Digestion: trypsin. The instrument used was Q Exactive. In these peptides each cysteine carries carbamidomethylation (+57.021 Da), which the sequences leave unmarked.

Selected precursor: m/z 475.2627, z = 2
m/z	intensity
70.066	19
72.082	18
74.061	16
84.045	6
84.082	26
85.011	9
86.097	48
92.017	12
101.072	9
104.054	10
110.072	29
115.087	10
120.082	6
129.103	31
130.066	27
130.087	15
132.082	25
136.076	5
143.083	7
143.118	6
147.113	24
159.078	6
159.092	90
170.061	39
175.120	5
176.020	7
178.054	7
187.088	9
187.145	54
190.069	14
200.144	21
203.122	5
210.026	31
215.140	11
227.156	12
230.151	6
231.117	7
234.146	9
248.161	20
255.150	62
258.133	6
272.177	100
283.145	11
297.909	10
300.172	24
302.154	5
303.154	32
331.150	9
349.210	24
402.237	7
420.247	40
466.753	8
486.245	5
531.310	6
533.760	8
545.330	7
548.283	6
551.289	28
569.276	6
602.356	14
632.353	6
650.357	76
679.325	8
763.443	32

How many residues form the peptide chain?
Residues: 8.

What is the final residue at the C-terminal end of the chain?
Residue: lysine (K).

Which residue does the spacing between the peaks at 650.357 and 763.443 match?
Gap of 113.086 observed, consistent with residue mass 113.084 for leucine or isoleucine (L/I).

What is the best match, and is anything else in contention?
WLVMATTK
Estimated confidence: confident, 99%

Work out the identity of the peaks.
147.113 → y1
248.161 → y2
349.210 → y3
420.247 → y4
551.289 → y5
650.357 → y6
763.443 → y7
300.172 → b2
129.103 → y1-H2O
130.087 → y1-NH3
230.151 → y2-H2O
402.237 → y4-H2O
632.353 → y6-H2O
272.177 → a2
466.753 → precursor-NH3++
203.122 → internal VM-CO
231.117 → internal VM
302.154 → internal VMA
72.082 → imm. V
74.061 → imm. T
84.082 → imm. K-NH3
86.097 → imm. L/I
104.054 → imm. M
159.092 → imm. W

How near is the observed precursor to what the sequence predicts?
The m/z calculates to 475.2624, so the error is +0.6 ppm.